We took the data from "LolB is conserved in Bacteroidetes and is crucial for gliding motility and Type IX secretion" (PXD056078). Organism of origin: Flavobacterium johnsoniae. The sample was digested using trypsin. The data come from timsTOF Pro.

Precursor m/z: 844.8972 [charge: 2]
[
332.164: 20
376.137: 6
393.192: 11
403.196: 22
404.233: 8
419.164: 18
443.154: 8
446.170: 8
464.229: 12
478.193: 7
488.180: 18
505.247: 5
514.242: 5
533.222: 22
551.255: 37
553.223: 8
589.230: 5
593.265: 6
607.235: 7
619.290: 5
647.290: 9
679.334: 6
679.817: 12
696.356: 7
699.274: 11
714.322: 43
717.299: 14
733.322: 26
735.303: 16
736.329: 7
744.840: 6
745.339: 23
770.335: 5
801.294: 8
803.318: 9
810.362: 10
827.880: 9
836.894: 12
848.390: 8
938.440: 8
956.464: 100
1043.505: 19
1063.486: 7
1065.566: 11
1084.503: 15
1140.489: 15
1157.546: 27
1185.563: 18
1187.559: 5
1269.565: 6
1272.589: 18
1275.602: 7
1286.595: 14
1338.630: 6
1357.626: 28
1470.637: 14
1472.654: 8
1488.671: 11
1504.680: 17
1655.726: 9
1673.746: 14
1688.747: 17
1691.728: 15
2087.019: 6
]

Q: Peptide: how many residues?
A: 15 residues long.

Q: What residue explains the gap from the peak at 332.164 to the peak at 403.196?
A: Observed difference: 71.032. Matching residue: alanine (A). Residue mass: 71.037.

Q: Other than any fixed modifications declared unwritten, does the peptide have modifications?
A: The answer is no.

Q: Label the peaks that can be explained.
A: {"696.36": "y6", "956.46": "y8", "1043.51": "y9", "1157.55": "y10", "1286.60": "y11", "1357.63": "y12", "1488.67": "y13", "744.84": "y13²⁺", "332.16": "b3", "403.20": "b4", "733.32": "b7", "679.33": "y6-NH3", "1269.57": "y11-NH3", "736.33": "y13-NH3²⁺", "446.17": "internal MAEN"}

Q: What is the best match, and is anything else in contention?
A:
1. SIMAENSPYYETGVK (prob. 99%)
Looks chimeric with: ADMTSTQIEYSAMSR/2 at m/z 845.88, with y3 393.19, y4 464.23, b6 607.24, y6 714.32, b7 735.30, y9 1084.50, b10 1140.49, y10 1185.56, y11 1272.59, y13 1504.68